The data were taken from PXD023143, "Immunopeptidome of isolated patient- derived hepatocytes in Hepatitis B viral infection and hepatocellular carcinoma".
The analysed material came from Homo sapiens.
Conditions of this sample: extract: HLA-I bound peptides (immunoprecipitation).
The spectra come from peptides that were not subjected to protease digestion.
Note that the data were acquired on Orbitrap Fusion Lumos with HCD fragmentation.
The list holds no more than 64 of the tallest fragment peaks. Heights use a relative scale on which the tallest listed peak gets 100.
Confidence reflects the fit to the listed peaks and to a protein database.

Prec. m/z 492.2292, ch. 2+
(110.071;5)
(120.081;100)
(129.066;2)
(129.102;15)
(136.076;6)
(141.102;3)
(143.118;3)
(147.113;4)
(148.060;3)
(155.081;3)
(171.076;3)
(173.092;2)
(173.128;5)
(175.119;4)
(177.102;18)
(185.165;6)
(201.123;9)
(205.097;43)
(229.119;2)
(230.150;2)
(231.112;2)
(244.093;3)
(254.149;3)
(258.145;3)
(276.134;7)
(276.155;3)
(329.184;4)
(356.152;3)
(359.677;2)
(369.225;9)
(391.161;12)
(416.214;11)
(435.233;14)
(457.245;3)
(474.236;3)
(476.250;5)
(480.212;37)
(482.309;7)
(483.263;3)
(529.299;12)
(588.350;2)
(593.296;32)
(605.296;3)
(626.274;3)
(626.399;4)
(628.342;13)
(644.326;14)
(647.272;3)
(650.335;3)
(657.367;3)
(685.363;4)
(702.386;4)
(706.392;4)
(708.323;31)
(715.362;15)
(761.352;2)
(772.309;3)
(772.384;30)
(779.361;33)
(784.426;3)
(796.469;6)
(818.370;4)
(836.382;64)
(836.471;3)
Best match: FGADIGM(+15.99)EK
Confidence in the match: near certain, 99%
Modified residues: oxidation on M7
Bond coverage: 7 of 8
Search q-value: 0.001
Observed mass: 982.444 Da
Labelled peaks: {"immonium F": 120.081, "internal GA": 129.066, "y(1)-H2O": 129.102, "y(1)": 147.113, "a(2)": 177.102, "internal DI-CO": 201.123, "b(2)": 205.097, "internal DI": 229.119, "internal GAD": 244.093, "y(2)-H2O": 258.145, "b(3)": 276.134, "y(2)": 276.155, "b(4)": 391.161, "y(4)-CH4SO": 416.214, "y(4)": 480.212, "y(5)-CH4SO": 529.299, "y(5)": 593.296, "y(6)-CH4SO": 644.326, "y(6)": 708.323, "y(7)-CH4SO": 715.362, "y(7)-H2O": 761.352, "y(8)-CH4SO": 772.384, "y(7)": 779.361, "y(8)-H2O": 818.370, "y(8)": 836.382}